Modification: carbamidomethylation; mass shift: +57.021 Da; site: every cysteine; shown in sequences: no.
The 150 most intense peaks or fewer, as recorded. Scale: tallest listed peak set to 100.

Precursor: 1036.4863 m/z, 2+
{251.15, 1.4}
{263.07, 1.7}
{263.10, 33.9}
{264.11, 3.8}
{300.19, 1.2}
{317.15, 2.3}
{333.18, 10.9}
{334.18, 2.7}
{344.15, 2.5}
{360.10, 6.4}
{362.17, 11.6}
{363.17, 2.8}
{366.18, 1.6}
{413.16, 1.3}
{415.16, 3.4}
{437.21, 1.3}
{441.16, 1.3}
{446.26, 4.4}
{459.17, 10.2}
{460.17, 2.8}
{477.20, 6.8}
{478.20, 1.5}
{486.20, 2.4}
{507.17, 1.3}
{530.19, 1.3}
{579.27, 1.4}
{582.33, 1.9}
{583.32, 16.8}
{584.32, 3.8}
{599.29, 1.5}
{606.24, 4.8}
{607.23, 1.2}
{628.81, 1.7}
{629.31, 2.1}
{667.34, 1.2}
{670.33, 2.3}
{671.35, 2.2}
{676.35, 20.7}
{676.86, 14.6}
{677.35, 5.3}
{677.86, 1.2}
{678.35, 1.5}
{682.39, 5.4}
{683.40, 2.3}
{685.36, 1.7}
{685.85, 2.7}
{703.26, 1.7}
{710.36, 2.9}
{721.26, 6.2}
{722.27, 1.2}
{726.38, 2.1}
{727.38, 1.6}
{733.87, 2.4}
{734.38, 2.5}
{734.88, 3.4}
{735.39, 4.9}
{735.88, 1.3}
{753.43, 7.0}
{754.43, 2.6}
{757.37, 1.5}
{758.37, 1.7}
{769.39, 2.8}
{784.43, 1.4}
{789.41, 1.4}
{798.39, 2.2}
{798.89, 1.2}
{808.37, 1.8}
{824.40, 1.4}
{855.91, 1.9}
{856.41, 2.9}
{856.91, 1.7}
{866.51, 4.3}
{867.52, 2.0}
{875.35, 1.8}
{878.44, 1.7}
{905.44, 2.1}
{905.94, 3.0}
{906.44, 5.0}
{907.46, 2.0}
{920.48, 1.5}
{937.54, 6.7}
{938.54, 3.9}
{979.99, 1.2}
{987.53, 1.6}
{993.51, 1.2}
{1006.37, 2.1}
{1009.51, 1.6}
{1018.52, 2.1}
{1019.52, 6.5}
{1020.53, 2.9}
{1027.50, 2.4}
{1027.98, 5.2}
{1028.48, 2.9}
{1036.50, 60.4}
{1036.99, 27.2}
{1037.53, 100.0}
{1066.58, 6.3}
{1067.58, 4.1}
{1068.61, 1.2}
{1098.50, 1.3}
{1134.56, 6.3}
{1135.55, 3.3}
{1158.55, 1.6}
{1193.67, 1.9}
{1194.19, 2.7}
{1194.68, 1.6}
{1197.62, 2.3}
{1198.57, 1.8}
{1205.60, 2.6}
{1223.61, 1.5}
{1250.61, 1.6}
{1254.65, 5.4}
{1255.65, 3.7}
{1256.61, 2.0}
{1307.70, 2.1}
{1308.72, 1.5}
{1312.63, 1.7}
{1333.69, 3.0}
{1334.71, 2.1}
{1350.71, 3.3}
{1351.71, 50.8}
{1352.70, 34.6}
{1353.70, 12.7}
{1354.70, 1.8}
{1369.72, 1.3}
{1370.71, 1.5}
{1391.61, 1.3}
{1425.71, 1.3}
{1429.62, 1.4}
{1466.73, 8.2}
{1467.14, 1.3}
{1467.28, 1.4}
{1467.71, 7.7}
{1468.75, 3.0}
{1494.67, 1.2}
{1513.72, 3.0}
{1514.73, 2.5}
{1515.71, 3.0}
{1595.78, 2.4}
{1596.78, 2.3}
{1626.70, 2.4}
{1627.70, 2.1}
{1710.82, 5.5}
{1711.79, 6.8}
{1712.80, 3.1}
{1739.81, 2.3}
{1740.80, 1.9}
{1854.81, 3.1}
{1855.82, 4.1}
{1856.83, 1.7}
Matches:
1) DFVDEDPGMEALAVHIN[Deamidated]AK, 95%
Modified residues: deamidation on N17; Elemental formula: C90H138N22O32S; Precursor error: +0.6 ppm; Matched intensity: 57%; Bonds covered: 16 of 18; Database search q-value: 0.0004; Stretches of unproven order: D1-F2, A18-K19
Peak labels:
HI internal	251.15
b2+	263.10
b2+ iso1	264.11
y3+	333.18
y3+ iso1	334.18
VDE internal	344.15
DED internal	360.10
b3+	362.17
b3+ iso1	363.17
HIN[Deamidated] internal	366.18
PGME internal	415.16
HIN[Deamidated]A internal	437.21
y4+	446.26
VDED internal	459.17
VDED internal iso1	460.17
b4+	477.20
b4+ iso1	478.20
PGMEA internal	486.20
y5+	583.32
y5+ iso1	584.32
PGMEAL internal	599.29
b5+	606.24
y13-H2O++	667.34
y13++	676.35
y13++ iso1	676.86
y13++ iso2	677.35
y13++ iso3	677.86
y6+	682.39
y6+ iso1	683.40
b6-H2O+	703.26
b6+	721.26
y14++	733.87
y14++ iso1	734.38
y14++ iso2	734.88
y14++ iso3	735.39
y7+	753.43
y7+ iso1	754.43
y15++	798.39
y15++ iso1	798.89
y16++	855.91
y16++ iso1	856.41
y16++ iso2	856.91
y8+	866.51
y8+ iso1	867.52
b8+	875.35
y17++	905.44
y17++ iso1	905.94
y17++ iso2	906.44
y9+	937.54
y9+ iso1	938.54
b9+	1006.37
precursor-H2O++	1027.50
precursor-NH3++	1027.98
precursor-NH3++ iso1	1028.48
y10+	1066.58
y10+ iso1	1067.58
y11+	1197.62
y12+	1254.65
y12+ iso1	1255.65
y13-H2O+	1333.69
y13+	1351.71
y13+ iso1	1352.70
y13+ iso2	1353.70
y13+ iso3	1354.70
y14+	1466.73
y15+	1595.78
y15+ iso1	1596.78
b15+	1626.70
b15+ iso1	1627.70
y16+	1710.82
a16+	1711.79
a16+ iso1	1712.80
b16+	1739.81
b16+ iso1	1740.80
b17+	1854.81
b17+ iso1	1855.82
b17+ iso2	1856.83

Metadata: Sample from Myxococcus xanthus DK 1622. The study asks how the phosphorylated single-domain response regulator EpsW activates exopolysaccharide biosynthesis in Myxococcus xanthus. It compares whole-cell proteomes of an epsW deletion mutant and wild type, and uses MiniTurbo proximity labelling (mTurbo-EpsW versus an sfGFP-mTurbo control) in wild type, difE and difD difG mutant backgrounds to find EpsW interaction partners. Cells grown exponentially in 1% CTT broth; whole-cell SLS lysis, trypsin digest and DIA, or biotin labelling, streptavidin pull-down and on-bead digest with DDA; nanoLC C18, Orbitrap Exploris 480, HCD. Conditions of this sample: strain: DK1622 background; material: cells. Proteolysis was carried out with trypsin. Recorded with HCD fragmentation (instrument: Orbitrap Exploris 480).